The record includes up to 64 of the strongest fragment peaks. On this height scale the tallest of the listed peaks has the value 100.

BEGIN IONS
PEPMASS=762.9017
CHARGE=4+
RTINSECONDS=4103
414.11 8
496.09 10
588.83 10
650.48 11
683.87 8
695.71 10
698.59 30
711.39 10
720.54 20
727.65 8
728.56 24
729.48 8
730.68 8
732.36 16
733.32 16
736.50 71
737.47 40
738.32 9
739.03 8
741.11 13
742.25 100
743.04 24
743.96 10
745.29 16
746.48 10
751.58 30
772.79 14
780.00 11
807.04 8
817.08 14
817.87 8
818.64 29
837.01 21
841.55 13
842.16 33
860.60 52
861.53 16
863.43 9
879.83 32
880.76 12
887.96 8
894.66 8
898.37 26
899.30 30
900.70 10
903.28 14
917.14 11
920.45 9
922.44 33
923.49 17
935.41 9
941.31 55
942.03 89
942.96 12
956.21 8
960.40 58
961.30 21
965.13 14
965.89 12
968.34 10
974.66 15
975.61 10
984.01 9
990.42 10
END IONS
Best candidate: not identified
Measured neutral mass: 3047.578 Da

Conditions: Digestion protease: trypsin. Fragmentation used: CID. Fragments were measured at unit resolution, so match them within 0.5 m/z.